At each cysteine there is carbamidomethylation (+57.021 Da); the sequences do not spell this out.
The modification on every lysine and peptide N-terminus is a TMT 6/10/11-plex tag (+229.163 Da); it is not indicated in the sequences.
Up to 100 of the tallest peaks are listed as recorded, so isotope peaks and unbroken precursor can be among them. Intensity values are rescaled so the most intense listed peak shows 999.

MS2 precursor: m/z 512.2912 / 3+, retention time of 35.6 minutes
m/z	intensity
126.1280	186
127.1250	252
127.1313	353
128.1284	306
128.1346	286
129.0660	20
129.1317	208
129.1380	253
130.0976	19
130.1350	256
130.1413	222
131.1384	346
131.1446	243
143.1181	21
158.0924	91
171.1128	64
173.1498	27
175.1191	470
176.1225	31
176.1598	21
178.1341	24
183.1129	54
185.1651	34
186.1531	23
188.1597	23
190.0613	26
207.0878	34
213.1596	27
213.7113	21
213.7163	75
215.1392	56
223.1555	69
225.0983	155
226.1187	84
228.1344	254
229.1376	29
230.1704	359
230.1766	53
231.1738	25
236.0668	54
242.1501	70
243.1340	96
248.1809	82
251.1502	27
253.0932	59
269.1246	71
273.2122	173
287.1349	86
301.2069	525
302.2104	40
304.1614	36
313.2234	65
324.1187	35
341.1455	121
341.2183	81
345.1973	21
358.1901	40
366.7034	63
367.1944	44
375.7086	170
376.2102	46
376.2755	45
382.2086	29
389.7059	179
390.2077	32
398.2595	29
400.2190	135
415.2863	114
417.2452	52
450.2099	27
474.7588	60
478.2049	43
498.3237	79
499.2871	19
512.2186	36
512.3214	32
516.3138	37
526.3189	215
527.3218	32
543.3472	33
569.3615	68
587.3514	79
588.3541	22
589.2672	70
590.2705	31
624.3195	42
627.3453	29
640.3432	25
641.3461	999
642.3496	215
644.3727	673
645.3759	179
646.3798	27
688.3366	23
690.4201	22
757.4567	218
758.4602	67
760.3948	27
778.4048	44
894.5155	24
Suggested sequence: APQDHIGAVLER [secure]
Calculated mass: 1533.8466 Da
Intensity explained: 85%
Cleavages seen: 11 of 11
Observed mass: 1533.852 Da
Identified fragments:
ion	m/z
reporter	126.13
reporter	127.13
reporter	127.13
reporter	128.13
reporter	128.13
int. GA	129.07
reporter	129.13
reporter	129.14
reporter	130.14
reporter	130.14
reporter	131.14
reporter	131.14
int. IG-CO	143.12
y1-NH3	158.09
int. IG	171.11
y1	175.12
y1 isotope	176.12
int. VL-CO	185.17
int. VL	213.16
int. LE-CO	215.14
int. HI-CO	223.16
int. DH-CO	225.10
int. PQ	226.12
int. GAV	228.13
int. GAV isotope	229.14
whole tag	230.17
whole tag isotope	231.17
int. IGA	242.15
int. LE	243.13
int. HI	251.15
int. DH	253.09
a1	273.21
y2-NH3	287.13
b1	301.21
b1 isotope	302.21
y2	304.16
int. PQD	341.15
int. IGAV	341.22
b5 2+	389.71
b5 2+ isotope	390.21
b2	398.26
y3-NH3	400.22
y3	417.25
b7 2+	474.76
int. PQDH	478.20
a3	498.32
y4-NH3	499.29
y4	516.31
b3	526.32
b3 isotope	527.32
y5	587.35
y5 isotope	588.35
b4-NH3	624.32
y6-NH3	627.35
b4	641.35
b4 isotope	642.35
y6	644.37
y6 isotope	645.38
y6 2nd isotope	646.38
y7	757.46
y7 isotope	758.46
b5-H2O	760.39
b5	778.40
y8	894.52

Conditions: Sample from Mus musculus. Experimental condition: run type: fraction series; material: hippocampus; time: 12 months of age; extract: RIPA-insoluble fraction (8 M urea, 2% SDS); tmt mix: wild type and N40K transgenic; fraction: 36. Digestion of the proteins employed trypsin. Acquired on Q Exactive HF with HCD.